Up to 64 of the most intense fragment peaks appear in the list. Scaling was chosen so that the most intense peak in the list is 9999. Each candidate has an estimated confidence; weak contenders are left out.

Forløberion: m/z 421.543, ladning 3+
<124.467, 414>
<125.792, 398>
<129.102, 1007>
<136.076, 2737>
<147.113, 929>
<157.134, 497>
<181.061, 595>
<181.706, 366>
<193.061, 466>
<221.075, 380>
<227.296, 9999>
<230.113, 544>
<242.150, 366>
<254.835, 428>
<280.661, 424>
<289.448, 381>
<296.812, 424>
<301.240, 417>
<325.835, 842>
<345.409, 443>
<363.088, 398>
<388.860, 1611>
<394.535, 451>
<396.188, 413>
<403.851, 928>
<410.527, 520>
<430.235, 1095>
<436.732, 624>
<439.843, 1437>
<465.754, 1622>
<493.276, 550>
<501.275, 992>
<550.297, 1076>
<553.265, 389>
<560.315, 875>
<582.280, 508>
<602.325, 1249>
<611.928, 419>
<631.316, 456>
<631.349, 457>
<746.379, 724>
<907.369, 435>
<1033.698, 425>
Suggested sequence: NM[+15.9949]AALDAADRAK
Confidence: secure
Competing matches: nothing close
Formula: C50H87N17O19S | Intensity explained: 20% | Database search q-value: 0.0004 | Source protein: CDP-diacylglycerol--inositol 3-phosphatidyltransferase (CDIPT, O14735) | Organism: Homo sapiens | Observed mass: 1261.607 Da | Residues whose order the peaks leave open: N1-M2, A8-A11
Labelled peaks: 465.75 [y9^2+], 430.24 [y8^2+], 129.10 [y1-H2O], 501.28 [y10^2+], 147.11 [y1], 560.32 [y5], 746.38 [y7], 631.35 [y6], 280.66 [y5^2+]

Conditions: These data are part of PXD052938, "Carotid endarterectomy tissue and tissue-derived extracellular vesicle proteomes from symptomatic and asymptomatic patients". Source organism: Homo sapiens. The peptides result from digestion with trypsin. MS/MS on Orbitrap Exploris 480, fragmentation by HCD.